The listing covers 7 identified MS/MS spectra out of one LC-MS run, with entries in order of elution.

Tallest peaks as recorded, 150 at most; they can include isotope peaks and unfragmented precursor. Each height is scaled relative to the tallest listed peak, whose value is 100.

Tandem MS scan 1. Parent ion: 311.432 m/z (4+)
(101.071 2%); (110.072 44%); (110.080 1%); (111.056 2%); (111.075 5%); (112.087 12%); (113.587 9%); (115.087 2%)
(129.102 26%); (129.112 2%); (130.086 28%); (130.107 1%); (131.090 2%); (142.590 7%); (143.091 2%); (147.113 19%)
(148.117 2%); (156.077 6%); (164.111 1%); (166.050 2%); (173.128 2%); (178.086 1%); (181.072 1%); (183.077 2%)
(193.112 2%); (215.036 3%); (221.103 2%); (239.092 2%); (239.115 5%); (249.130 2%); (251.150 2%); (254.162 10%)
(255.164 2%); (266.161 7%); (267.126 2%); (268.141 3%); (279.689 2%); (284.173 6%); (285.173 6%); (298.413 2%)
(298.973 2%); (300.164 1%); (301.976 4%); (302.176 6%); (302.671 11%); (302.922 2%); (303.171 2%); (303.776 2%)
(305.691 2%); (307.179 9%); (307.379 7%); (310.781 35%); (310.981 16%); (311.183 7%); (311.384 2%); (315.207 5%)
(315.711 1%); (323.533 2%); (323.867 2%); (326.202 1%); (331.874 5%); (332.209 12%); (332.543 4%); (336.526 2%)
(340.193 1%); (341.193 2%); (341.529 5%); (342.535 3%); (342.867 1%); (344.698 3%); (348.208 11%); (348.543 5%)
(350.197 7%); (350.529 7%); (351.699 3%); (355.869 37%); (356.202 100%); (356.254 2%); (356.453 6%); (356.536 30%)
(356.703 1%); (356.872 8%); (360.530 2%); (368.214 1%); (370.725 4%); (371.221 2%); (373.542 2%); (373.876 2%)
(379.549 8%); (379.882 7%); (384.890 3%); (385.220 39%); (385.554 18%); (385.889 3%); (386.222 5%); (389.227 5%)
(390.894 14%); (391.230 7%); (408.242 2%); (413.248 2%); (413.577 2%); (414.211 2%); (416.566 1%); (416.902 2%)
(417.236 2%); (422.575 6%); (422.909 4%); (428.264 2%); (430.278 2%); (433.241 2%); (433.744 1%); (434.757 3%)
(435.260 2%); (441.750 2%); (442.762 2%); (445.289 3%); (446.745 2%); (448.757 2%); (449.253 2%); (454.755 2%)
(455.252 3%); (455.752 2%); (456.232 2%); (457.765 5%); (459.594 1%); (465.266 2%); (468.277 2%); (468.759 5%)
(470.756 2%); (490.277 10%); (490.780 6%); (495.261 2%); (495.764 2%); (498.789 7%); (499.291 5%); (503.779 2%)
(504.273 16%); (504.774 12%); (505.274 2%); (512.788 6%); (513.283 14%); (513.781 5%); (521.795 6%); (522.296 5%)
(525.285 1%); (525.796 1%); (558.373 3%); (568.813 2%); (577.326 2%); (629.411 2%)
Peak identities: 101.071 Imm-Q, 112.087 Imm-R-NH3, 129.102 y1-H2O, 129.112 Imm-R, 130.086 y1-NH3, 130.107 y1-H2O M+1, 131.090 y1-NH3 M+1, 147.113 y1, 148.117 y1 M+1, 183.077 b2-NH3, 279.689 y5++, 311.183 parent++++, 315.207 y6++, 315.711 y6++ M+1, 348.208 y9+++, 348.543 y9+++ M+1, 356.202 b3, 370.725 y7-NH3++, 390.894 y10+++, 391.230 y10+++ M+1, 414.211 int QRE, 428.264 y4-NH3, 434.757 y8-H2O++, 435.260 y8-H2O++ M+1, 445.289 y4, 468.759 b8-NH3++, 503.779 b9-H2O++, 504.273 b9-NH3++, 504.774 b9-NH3++ M+1, 505.274 b9-NH3++ M+2, 512.788 b9++, 558.373 y5, 577.326 y10-NH3++, 629.411 y6
What it could be:
#1 AQREQAIRAAK via the M+1 peak: 0.98
PTMs: none | Theoretical neutral mass: 1240.7000 Da | Protein: Large ribosomal subunit protein eL24 (Rpl24, Q8BP67) | Protein positions: 103-113

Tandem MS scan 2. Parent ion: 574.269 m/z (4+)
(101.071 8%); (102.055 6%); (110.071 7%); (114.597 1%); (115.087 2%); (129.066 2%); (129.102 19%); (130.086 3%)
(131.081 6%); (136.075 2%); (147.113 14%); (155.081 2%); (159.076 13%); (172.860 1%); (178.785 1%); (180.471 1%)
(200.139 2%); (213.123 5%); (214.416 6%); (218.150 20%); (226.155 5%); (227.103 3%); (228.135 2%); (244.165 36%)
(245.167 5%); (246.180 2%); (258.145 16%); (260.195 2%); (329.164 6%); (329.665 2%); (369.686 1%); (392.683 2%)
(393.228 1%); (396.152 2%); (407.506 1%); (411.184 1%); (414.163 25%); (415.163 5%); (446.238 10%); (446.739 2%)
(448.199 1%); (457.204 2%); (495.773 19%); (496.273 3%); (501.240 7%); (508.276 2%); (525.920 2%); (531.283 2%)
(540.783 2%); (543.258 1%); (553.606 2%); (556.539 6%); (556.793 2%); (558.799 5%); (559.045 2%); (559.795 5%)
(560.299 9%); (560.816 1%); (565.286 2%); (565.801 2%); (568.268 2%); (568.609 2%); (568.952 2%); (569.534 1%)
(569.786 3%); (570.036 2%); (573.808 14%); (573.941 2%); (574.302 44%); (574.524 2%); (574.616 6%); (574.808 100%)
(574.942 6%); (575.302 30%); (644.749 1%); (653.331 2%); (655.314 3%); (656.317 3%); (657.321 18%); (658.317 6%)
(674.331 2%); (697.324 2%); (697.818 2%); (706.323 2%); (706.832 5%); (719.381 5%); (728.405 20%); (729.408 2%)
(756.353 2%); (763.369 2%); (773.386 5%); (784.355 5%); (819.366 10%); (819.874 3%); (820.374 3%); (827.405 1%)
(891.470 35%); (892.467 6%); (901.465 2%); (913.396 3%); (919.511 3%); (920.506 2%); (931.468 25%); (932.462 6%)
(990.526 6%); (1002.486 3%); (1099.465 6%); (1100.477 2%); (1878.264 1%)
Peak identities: 101.071 a2, 102.055 Imm-E, 129.066 b2, 129.102 y1-H2O, 130.086 y1-NH3, 147.113 y1, 226.155 y2-H2O, 244.165 y2, 245.167 y2 M+1, 329.164 y7++, 329.665 y7++ M+1, 392.683 b8++, 411.184 int PSPE, 414.163 int PGSGD, 415.163 int PGSGD M+1, 448.199 b9-H2O++, 457.204 b9++, 501.240 b5, 655.314 b7, 657.321 y7, 697.324 b14-H2O++, 697.818 b14-NH3++, 706.323 b14++, 784.355 b8, 819.366 b16++, 819.874 b16++ M+1, 820.374 b16++ M+2, 913.396 b9, 1099.465 b11, 1100.477 b11 M+1
What it could be:
#1 GASREPGEEADKPSPEPGSGDPK: 0.90
PTMs: none | Theoretical neutral mass: 2293.0458 Da | Protein: Opioid growth factor receptor-like protein 1 (Ogfrl1, Q8VE52) | Protein positions: 369-391

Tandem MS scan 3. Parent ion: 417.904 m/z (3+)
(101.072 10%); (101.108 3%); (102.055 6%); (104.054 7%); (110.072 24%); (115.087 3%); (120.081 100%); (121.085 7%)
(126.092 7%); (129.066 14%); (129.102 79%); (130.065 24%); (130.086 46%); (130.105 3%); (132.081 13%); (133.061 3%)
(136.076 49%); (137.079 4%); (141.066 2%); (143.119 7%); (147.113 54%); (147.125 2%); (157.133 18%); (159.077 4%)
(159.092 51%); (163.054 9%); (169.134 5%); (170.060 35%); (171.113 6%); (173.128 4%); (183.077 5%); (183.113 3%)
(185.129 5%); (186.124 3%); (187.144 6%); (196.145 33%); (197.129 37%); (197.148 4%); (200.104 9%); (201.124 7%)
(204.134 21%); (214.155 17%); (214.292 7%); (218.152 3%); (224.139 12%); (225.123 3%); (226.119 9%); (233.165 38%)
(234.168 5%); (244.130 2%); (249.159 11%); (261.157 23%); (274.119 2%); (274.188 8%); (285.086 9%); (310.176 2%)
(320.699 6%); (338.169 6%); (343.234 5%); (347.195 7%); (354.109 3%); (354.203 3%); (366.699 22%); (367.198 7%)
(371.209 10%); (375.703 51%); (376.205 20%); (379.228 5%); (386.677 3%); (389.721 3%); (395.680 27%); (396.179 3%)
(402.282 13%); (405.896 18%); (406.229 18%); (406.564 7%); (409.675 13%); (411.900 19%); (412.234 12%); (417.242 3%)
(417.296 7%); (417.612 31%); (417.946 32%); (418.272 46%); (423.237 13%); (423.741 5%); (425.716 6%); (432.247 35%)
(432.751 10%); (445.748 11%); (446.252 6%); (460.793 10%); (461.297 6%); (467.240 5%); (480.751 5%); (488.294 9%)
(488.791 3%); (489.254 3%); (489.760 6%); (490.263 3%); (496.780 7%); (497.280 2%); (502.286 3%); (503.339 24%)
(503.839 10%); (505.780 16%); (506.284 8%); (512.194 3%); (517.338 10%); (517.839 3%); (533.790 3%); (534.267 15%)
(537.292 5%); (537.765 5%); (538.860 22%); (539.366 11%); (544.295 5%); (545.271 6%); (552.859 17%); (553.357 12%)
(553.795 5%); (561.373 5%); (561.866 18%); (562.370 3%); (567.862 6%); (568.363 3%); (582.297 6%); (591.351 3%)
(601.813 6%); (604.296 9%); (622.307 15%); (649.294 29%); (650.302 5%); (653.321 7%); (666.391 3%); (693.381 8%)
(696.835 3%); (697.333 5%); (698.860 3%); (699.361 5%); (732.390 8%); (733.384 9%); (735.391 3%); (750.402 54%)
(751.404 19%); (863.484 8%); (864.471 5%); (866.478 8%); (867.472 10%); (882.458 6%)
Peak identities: 101.072 a1, 101.108 Imm-K, 110.072 Imm-H, 120.081 Imm-F, 121.085 Imm-F M+1, 129.102 y1-H2O, 130.086 y1-NH3, 130.105 y1-H2O M+1, 147.113 y1, 214.155 a2, 224.139 b2-H2O, 225.123 b2-NH3, 310.176 y5-NH3++, 347.195 y6++, 366.699 y7-H2O++, 367.198 y7-H2O++ M+1, 371.209 b3-H2O, 375.703 y7++, 376.205 y7++ M+1, 411.900 parent-H2O+++, 412.234 parent-H2O+++ M+1, 423.237 y8-H2O++, 423.741 y8-H2O++ M+1, 432.247 y8++, 432.751 y8++ M+1, 496.780 y9-H2O++, 497.280 y9-H2O++ M+1, 505.780 y9++, 506.284 y9++ M+1, 537.292 y4, 544.295 b10-H2O++, 693.381 y6, 732.390 y7-H2O, 733.384 y7-NH3, 750.402 y7, 751.404 y7 M+1, 863.484 y8
What it could be:
#1 QIFLGGVD(-18.01)RHK: 0.85
PTMs: dehydration on D8 | Theoretical neutral mass: 1250.6884 Da | Protein: ADP/ATP translocase 1 (Slc25a4, P48962) | Protein positions: 97-107

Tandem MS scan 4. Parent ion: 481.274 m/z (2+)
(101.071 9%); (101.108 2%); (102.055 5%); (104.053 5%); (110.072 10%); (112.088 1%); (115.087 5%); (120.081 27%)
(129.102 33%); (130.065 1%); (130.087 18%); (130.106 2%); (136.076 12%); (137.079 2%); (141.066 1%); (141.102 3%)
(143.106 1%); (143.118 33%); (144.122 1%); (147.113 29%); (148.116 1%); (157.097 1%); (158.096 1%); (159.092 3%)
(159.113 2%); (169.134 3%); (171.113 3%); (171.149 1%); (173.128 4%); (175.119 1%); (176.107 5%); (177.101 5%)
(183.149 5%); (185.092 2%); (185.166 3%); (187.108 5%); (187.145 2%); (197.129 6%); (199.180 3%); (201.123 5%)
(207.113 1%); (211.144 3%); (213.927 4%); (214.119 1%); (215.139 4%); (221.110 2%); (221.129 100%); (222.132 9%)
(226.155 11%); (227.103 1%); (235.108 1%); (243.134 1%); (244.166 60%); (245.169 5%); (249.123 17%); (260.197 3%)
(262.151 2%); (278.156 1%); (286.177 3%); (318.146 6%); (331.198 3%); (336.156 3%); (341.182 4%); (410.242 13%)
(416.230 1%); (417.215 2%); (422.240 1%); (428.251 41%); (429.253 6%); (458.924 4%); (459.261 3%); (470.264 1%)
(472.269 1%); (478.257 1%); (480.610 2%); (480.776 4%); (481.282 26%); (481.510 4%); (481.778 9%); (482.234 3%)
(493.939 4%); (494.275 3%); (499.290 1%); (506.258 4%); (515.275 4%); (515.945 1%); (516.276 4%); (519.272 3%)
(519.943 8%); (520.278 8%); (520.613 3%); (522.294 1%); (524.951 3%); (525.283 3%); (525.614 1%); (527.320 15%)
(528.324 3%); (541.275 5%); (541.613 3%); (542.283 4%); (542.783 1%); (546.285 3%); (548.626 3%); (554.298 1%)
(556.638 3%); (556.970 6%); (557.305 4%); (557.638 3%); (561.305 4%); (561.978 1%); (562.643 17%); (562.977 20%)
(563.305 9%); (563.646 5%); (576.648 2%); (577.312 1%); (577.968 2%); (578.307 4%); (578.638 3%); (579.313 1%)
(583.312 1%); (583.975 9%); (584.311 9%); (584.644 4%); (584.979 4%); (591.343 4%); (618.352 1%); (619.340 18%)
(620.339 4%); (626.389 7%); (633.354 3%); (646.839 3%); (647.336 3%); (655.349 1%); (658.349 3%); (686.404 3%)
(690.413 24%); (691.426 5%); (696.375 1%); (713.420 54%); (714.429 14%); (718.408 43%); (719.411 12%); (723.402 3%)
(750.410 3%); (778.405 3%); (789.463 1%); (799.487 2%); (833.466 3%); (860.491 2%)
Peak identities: 101.108 Imm-K, 120.081 Imm-F, 129.102 y1-H2O, 130.087 y1-NH3, 130.106 y1-H2O M+1, 147.113 y1, 148.116 y1 M+1, 157.097 int PS-CO, 159.113 int SV-CO, 169.134 int VP-CO, 185.092 int PS, 187.108 int SV, 197.129 int VP, 207.113 int FS-CO, 221.129 a2, 222.132 a2 M+1, 226.155 y2-H2O, 235.108 int FS, 244.166 y2, 245.169 y2 M+1, 249.123 b2, 286.177 int SVV, 318.146 b3-H2O, 331.198 y3, 336.156 b3, 410.242 y4-H2O, 417.215 b4-H2O, 428.251 y4, 429.253 y4 M+1, 472.269 parent-H2O++, 527.320 y5, 528.324 y5 M+1, 626.389 y6, 713.420 y7, 714.429 y7 M+1, 860.491 y8
What it could be:
#1 TFSVVPSPK: 0.99
PTMs: none | Theoretical neutral mass: 960.5280 Da | Specificity: one end was not made by the enzyme

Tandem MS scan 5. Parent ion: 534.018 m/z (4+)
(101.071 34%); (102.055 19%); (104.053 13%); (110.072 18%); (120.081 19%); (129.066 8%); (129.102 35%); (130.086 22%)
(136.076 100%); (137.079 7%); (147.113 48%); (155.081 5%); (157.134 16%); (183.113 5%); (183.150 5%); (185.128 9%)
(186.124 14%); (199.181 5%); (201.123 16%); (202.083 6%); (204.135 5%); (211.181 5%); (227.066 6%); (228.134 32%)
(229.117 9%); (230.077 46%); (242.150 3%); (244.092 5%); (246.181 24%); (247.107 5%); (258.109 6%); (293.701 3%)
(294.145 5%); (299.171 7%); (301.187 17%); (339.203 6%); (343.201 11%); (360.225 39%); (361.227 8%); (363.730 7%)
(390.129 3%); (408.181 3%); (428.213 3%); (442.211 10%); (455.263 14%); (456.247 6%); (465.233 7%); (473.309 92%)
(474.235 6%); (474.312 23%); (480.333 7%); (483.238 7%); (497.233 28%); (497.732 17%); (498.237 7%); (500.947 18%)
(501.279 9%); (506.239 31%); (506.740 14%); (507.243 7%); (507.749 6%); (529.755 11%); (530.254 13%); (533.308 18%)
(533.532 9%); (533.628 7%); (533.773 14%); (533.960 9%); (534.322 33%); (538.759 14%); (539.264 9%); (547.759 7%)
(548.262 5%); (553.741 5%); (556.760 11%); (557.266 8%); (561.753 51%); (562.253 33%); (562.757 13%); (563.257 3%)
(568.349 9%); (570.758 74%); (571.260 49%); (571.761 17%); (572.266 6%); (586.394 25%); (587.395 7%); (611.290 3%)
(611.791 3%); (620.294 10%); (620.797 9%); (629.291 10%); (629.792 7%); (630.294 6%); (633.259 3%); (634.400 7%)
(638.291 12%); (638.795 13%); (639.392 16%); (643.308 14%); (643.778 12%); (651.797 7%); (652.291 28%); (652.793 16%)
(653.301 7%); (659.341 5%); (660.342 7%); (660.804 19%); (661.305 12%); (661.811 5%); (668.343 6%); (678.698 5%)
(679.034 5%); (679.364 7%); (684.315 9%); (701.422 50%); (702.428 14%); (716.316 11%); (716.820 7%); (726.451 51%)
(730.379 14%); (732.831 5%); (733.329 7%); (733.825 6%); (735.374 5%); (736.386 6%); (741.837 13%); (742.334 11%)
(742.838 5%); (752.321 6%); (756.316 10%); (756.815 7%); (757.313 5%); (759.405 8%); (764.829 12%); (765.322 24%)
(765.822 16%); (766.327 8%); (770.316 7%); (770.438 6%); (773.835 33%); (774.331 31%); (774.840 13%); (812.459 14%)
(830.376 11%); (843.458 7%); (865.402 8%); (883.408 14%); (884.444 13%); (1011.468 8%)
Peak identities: 101.071 Imm-Q, 102.055 a1, 104.053 Imm-M, 110.072 Imm-H, 129.102 y1-H2O, 130.086 y1-NH3, 136.076 Imm-Y, 137.079 Imm-Y M+1, 147.113 y1, 201.123 int DL-CO, 228.134 int LN, 229.117 int DL, 242.150 int LQ, 244.092 int QD, 246.181 y2, 258.109 int QE, 293.701 y5++, 343.201 y3-NH3, 360.225 y3, 361.227 y3 M+1, 442.211 b7++, 456.247 int DLLN, 473.309 y4, 474.312 y4 M+1, 497.233 b8-H2O++, 497.732 b8-H2O++ M+1, 498.237 b8-H2O++ M+2, 506.239 b8++, 506.740 b8++ M+1, 507.243 b8++ M+2, 507.749 b8++ M+3, 561.753 b9-H2O++, 562.253 b9-H2O++ M+1, 562.757 b9-H2O++ M+2, 563.257 b9-H2O++ M+3, 570.758 b9++, 571.260 b9++ M+1, 571.761 b9++ M+2, 572.266 b9++ M+3, 586.394 y5, 587.395 y5 M+1, 643.778 b10-NH3++, 652.291 b10++, 652.793 b10++ M+1, 668.343 y16+++, 701.422 y6, 702.428 y6 M+1, 716.316 b11++, 716.820 b11++ M+1, 752.321 b6-H2O, 764.829 b12-H2O++, 765.322 b12-NH3++, 765.822 b12-NH3++ M+1, 766.327 b12-NH3++ M+2, 773.835 b12++, 774.331 b12++ M+1, 774.840 b12++ M+2, 812.459 y7-NH3, 830.376 b13++, 865.402 b7-H2O, 883.408 b7, 1011.468 b8
What it could be:
#1 EEM(+15.99)ARHLQEYQDLLNVK via the M+1 peak: 0.85
#2 EEMARH(+15.99)LQEYQDLLNVK via the M+1 peak: 0.10
PTMs: oxidation on M3 | Theoretical neutral mass: 2131.0368 Da | Protein: Glial fibrillary acidic protein (Gfap, P03995) | Protein positions: 337-353

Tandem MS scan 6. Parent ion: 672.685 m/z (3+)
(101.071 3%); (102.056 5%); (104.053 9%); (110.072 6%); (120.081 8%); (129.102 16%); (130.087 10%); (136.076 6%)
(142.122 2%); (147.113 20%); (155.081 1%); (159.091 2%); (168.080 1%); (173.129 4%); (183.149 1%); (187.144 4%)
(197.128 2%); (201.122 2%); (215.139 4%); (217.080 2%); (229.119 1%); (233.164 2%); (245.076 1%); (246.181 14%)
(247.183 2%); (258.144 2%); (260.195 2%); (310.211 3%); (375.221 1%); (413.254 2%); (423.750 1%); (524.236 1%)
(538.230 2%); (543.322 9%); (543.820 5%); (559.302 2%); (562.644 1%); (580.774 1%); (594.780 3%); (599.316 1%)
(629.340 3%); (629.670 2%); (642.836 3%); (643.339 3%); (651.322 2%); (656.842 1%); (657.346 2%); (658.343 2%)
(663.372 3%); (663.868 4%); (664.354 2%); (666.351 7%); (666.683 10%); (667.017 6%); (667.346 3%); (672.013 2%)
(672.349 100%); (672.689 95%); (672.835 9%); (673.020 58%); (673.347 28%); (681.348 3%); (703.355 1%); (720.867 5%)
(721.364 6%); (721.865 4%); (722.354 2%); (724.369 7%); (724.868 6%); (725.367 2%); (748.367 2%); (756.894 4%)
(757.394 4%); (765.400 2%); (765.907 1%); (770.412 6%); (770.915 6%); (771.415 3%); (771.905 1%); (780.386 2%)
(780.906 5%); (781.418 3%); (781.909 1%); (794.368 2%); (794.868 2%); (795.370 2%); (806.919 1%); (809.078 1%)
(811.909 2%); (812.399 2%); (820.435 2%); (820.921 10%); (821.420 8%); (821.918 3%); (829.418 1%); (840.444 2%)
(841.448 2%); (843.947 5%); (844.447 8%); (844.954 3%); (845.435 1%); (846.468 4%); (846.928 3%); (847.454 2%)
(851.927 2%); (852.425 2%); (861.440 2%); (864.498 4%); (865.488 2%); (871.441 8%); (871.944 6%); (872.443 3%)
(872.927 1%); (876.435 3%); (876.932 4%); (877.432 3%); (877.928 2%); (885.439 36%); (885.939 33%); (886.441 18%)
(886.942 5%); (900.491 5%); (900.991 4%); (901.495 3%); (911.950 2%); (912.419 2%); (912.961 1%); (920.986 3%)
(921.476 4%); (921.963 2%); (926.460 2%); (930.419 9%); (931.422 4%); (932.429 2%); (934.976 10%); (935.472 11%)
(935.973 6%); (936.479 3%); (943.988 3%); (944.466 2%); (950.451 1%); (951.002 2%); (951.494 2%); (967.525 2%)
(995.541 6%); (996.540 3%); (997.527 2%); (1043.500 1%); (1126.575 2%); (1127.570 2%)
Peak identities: 101.071 Imm-Q, 102.056 a1, 129.102 y1-H2O, 130.087 y1-NH3, 147.113 y1, 173.129 int VT-CO, 201.122 int VT, 217.080 int TD, 229.119 int EV, 246.181 y2, 247.183 y2 M+1, 375.221 y3, 543.322 y9++, 543.820 y9++ M+1, 562.644 y14+++, 629.340 y16+++, 629.670 y16+++ M+1, 642.836 y11-NH3++, 643.339 y11-NH3++ M+1, 656.842 b11++, 657.346 b11++ M+1, 666.351 parent-H2O+++, 666.683 parent-H2O+++ M+1, 667.017 parent-H2O+++ M+2, 667.346 parent-H2O+++ M+3, 672.349 parent+++, 672.689 parent+++ M+1, 673.020 parent+++ M+2, 703.355 y6, 721.364 b12++, 721.865 b12++ M+1, 748.367 b13-NH3++, 756.894 b13++, 757.394 b13++ M+1, 765.400 y13++, 765.907 y13++ M+1, 811.909 b14-H2O++, 812.399 b14-NH3++, 820.921 b14++, 821.420 b14++ M+1, 821.918 b14++ M+2, 841.448 y7-H2O, 876.435 b15-H2O++, 876.932 b15-NH3++, 877.432 b15-NH3++ M+1, 877.928 b15-NH3++ M+2, 885.439 b15++, 885.939 b15++ M+1, 886.441 b15++ M+2, 886.942 b15++ M+3, 912.419 b8-H2O, 926.460 b16-NH3++, 930.419 b8, 931.422 b8 M+1, 932.429 b8 M+2, 934.976 b16++, 935.472 b16++ M+1, 935.973 b16++ M+2, 936.479 b16++ M+3, 1043.500 b9
What it could be:
#1 EAEREVTDLLREAQEVK via the M+1 peak: 0.99
PTMs: none | Theoretical neutral mass: 2014.0331 Da | Protein: Laminin subunit gamma-1 (Lamc1, P02468) | Protein positions: 1075-1091

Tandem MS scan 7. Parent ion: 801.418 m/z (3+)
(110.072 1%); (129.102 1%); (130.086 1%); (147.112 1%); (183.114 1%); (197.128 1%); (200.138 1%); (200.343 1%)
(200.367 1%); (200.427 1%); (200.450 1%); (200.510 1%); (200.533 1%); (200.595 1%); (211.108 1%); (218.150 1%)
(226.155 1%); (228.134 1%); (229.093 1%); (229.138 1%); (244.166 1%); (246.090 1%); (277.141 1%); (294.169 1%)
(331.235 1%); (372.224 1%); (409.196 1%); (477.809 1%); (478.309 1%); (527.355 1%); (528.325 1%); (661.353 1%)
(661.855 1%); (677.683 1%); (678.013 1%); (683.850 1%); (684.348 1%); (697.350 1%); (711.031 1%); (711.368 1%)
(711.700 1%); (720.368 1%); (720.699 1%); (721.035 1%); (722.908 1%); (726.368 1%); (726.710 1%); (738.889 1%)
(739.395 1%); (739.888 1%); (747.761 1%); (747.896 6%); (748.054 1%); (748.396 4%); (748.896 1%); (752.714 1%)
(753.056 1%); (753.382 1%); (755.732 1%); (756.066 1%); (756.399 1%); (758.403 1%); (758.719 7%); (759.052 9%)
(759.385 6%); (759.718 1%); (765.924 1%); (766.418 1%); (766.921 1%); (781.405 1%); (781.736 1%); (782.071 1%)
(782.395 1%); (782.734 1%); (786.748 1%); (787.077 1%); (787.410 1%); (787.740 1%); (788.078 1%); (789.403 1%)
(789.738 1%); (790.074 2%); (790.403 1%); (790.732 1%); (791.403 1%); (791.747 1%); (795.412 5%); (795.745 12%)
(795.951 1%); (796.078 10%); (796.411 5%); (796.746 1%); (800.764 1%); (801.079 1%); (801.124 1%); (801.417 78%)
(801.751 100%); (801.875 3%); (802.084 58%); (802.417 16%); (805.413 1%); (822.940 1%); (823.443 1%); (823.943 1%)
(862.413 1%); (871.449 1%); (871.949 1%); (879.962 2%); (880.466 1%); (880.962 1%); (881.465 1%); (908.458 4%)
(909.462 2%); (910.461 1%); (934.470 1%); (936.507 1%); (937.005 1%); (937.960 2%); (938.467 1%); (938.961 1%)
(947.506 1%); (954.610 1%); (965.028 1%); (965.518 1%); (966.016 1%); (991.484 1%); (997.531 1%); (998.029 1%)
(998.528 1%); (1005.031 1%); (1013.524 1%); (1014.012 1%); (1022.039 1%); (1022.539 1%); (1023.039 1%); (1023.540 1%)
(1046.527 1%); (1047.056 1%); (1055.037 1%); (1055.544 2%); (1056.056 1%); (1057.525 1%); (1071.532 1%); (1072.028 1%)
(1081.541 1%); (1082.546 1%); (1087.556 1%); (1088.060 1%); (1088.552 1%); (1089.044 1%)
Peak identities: 129.102 y1-H2O, 130.086 y1-NH3, 147.112 y1, 200.138 a2, 211.108 b2-NH3, 218.150 y2, 228.134 b2, 229.138 b2 M+1, 331.235 y3, 477.809 y9++, 478.309 y9++ M+1, 527.355 y5, 765.924 y15++, 795.412 parent-NH3+++, 795.745 parent-NH3+++ M+1, 796.078 parent-NH3+++ M+2, 796.411 parent-NH3+++ M+3, 801.079 parent+++, 801.417 parent+++ M+1, 801.751 parent+++ M+2, 802.084 parent+++ M+3, 822.940 y16++, 823.443 y16++ M+1, 823.943 y16++ M+2, 871.449 y17-NH3++, 871.949 y17-NH3++ M+1, 879.962 y17++, 880.466 y17++ M+1, 880.962 y17++ M+2, 881.465 y17++ M+3, 936.507 y18++, 937.005 y18++ M+1, 954.610 y9, 1013.524 y20-NH3++, 1022.039 y20++, 1022.539 y20++ M+1, 1023.039 y20++ M+2, 1023.540 y20++ M+3, 1087.556 y21++, 1088.060 y21++ M+1, 1088.552 y21++ M+2, 1089.044 y21++ M+3
What it could be:
#1 INMNGINNSSGMVDARSIPVLAK via the M+1 peak: 0.99
PTMs: none | Theoretical neutral mass: 2400.2253 Da | Protein: Ubiquitin-conjugating enzyme E2 variant 2 (Ube2v2, Q9D2M8) | Protein positions: 86-108

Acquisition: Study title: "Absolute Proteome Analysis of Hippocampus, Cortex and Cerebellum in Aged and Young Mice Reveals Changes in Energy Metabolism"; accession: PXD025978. The sample analysed here came from Mus musculus. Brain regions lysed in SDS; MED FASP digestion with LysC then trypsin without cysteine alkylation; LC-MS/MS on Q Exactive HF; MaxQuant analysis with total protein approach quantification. Experimental condition: strain: C57BL/10J; extract: SDS lysate, MED FASP LysC and trypsin digest. Digestion of the proteins employed trypsin. MS2 spectra: HCD, acquired on Q Exactive HF.